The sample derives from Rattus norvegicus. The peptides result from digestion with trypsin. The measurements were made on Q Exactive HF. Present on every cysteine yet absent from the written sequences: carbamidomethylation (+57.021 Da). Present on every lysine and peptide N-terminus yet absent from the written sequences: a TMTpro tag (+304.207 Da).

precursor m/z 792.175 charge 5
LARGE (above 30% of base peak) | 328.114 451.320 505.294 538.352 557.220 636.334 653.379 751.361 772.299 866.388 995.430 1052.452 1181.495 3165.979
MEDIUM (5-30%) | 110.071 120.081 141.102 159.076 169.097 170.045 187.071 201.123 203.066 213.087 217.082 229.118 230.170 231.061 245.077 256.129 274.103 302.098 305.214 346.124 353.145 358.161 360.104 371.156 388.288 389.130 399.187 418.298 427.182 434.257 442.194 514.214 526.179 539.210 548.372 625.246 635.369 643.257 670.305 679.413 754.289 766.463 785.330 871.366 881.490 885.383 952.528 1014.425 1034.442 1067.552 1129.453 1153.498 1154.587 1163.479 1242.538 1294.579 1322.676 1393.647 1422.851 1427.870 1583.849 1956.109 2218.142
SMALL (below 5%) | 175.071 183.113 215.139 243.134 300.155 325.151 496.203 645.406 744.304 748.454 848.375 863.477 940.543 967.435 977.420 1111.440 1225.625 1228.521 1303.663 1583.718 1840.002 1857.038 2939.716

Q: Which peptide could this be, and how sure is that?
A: EAMDDEGELVPDDVSEEIEDLPASDADLDSK
Certainty: 99%

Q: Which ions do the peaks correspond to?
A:
y(1)	451.320
y(2)	538.352
y(3)	653.379
y(4)	766.463
y(5)	881.490
y(6)	952.528
y(7)	1067.552
y(8)	1154.587
y(9)	1225.625
y(10)	1322.676
b(1)	434.257
b(2)	505.294
b(3)	636.334
b(4)	751.361
b(5)	866.388
b(6)	995.430
b(7)	1052.452
b(8)	1181.495
b(9)	1294.579
b(10)	1393.647
y(3)-H2O	635.369
y(4)-H2O	748.454
y(5)-H2O	863.477
b(5)-H2O	848.375
b(6)-H2O	977.420
b(7)-H2O	1034.442
b(8)-H2O	1163.479
a(6)	967.435
a(8)	1153.498
internal PA-CO	141.102
internal AS	159.076
internal PA	169.097
internal SD-CO	175.071
internal EG	187.071
internal DL-CO	201.123
internal SD	203.066
internal PD	213.087
internal EL-CO	215.139
internal SE	217.082
internal DL	229.118
internal DD	231.061
internal EL	243.134
internal DE	245.077
internal PAS	256.129
internal ASD	274.103
internal GEL	300.155
internal DEG	302.098
internal PDD	328.114
internal SEE	346.124
internal IED	358.161
internal DDE	360.104
internal PASD	371.156
internal SDAD	389.130
internal VPDD	427.182
internal PASDA	442.194
internal PDDVS	514.214
internal PASDAD	557.220
internal PDDVSE	643.257
cleaved tag	305.214

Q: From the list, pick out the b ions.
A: b1, b2, b3, b4, b5, b6, b7, b8, b9 and b10.

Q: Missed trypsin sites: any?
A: Count: 0.

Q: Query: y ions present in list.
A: y1, y2, y3, y4, y5, y6, y7, y8, y9 and y10.

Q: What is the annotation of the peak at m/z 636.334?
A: Peak m/z 636.334 -> b(3): the first 3 residues (EAM), charge 1+.